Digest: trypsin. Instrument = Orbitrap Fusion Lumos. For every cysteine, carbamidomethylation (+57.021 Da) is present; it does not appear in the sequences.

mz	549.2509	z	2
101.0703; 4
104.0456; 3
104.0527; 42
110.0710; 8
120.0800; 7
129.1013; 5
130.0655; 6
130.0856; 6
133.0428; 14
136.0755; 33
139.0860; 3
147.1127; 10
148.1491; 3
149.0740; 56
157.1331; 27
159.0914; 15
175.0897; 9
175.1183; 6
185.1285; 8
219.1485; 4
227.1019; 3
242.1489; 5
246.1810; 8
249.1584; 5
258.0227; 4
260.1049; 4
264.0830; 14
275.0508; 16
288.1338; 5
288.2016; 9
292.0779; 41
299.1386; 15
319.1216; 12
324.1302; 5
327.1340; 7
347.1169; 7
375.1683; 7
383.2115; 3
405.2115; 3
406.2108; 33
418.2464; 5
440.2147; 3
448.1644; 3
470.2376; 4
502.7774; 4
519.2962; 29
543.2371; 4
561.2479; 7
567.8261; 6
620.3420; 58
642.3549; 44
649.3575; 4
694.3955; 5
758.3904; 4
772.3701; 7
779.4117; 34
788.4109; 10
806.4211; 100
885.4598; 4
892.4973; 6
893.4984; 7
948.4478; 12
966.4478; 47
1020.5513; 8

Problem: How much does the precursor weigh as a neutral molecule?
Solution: 1096.487 Da [(m/z − 1.00728) × 2].

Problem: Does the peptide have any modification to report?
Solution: None.

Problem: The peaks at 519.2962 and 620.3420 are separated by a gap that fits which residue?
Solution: Peak-to-peak difference 101.0458; matches threonine (T), residue mass 101.0477.

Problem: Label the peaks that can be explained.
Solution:
- y1 +K, 147.1127
- y2 +V, 246.1810
- y3 +C, 406.2108
- y4 +L, 519.2962
- y5 +T, 620.3420
- y6 +W, 806.4211
- y7 +C, 966.4478
- b2 +MC, 292.0779
- y1-18, 129.1013
- y1-17, 130.0856
- y6-18, 788.4109
- y7-18, 948.4478
- a2, 264.0830
- internal-CV, 260.1049
- internal-WT, 288.1338
- internal-CW-28, 319.1216
- internal-CW, 347.1169
- internal-TLC, 375.1683
- internal-CWT, 448.1644
- internal-CWTL, 561.2479
- imm(M), 104.0527
- imm(C(cam)), 133.0428
- imm(W), 159.0914

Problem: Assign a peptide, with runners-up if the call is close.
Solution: MCWTLCVK (prob. 99%)